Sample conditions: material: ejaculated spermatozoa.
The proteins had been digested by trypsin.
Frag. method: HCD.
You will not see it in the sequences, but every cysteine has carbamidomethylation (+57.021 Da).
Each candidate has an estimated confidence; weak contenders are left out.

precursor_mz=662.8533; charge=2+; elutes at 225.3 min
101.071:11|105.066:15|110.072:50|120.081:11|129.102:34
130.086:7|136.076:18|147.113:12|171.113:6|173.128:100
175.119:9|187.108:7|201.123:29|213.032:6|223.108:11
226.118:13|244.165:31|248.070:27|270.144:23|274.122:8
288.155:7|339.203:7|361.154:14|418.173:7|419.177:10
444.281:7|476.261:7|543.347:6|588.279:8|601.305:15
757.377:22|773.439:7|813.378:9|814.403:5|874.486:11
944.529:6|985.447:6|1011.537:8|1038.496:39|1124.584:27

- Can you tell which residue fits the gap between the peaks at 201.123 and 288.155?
  Spacing 87.032 -> serine (S), residue mass 87.032.

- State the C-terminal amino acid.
  K, that is, lysine.

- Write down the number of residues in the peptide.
  12 residues in total.

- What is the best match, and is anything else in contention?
  TVSYTTEVSLPK
Probability: 0.99
Competing matches: n/a

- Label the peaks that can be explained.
  m/z 129.102: y1-H2O
m/z 130.086: y1-NH3
m/z 136.076: immonium Y
m/z 147.113: y1
m/z 173.128: a2
m/z 187.108: internal-VS
m/z 201.123: b2
m/z 244.165: y2
m/z 270.144: b3-H2O
m/z 288.155: b3
m/z 444.281: y4
m/z 543.347: y5
m/z 773.439: y7
m/z 874.486: y8
m/z 1124.584: y10

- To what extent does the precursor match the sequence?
  That is an error of -0.1 ppm, since the calculated m/z is 662.8534.

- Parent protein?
  Cilia- and flagella-associated protein 47 (CFAP47, Q6ZTR5), residues 2236 to 2247.

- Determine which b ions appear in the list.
  b2 and b3.

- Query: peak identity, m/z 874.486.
  m/z 874.486 is y8: the last 8 residues (TTEVSLPK), charge 1+.